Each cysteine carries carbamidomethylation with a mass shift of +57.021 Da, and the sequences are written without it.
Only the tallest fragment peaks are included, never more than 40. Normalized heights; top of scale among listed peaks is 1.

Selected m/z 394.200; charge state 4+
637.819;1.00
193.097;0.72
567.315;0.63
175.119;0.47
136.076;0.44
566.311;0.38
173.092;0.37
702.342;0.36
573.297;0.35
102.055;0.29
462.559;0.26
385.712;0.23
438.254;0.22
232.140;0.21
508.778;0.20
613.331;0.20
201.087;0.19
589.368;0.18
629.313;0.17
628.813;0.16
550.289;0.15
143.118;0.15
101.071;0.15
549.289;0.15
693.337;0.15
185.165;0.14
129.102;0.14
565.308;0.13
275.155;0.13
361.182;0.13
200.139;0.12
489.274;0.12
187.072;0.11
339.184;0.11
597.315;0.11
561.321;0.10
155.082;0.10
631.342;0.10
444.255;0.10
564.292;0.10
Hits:
  VAEEEERLEKEGR [0.99]
PTMs: none
Elemental formula: C64H108N20O26
Monoisotopic mass: 1572.7744 Da
Share of listed intensity explained: 42%
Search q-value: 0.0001
Protein: Respiratory supercomplex factor 2, mitochondrial (RCF2, P53721)
Fragment matches:
637.819;1.00 = y10++
193.097;0.72 = unknown
567.315;0.63 = unknown
175.119;0.47 = y1+
136.076;0.44 = unknown
566.311;0.38 = unknown
173.092;0.37 = unknown
702.342;0.36 = y11++
573.297;0.35 = y9++
102.055;0.29 = E immonium
462.559;0.26 = unknown
385.712;0.23 = unknown
438.254;0.22 = unknown
232.140;0.21 = y2+
508.778;0.20 = y8++
613.331;0.20 = unknown
201.087;0.19 = unknown
589.368;0.18 = unknown
629.313;0.17 = y10-H2O++ iso1
628.813;0.16 = y10-H2O++
550.289;0.15 = unknown
143.118;0.15 = a2+
101.071;0.15 = unknown
549.289;0.15 = unknown
693.337;0.15 = y11-H2O++
185.165;0.14 = unknown
129.102;0.14 = unknown
565.308;0.13 = unknown
275.155;0.13 = unknown
361.182;0.13 = y3+
200.139;0.12 = unknown
489.274;0.12 = y4+
187.072;0.11 = unknown
339.184;0.11 = unknown
597.315;0.11 = unknown
561.321;0.10 = unknown
155.082;0.10 = unknown
631.342;0.10 = unknown
444.255;0.10 = y7++
564.292;0.10 = y9-H2O++

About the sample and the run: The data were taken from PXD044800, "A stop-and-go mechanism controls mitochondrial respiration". The sample material stems from Saccharomyces cerevisiae. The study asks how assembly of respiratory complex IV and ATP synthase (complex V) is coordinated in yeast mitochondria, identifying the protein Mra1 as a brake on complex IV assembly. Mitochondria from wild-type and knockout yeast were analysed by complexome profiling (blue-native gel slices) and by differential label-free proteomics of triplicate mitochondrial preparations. Proteolysis was carried out with trypsin. Analysis was carried out on Orbitrap Exploris 480.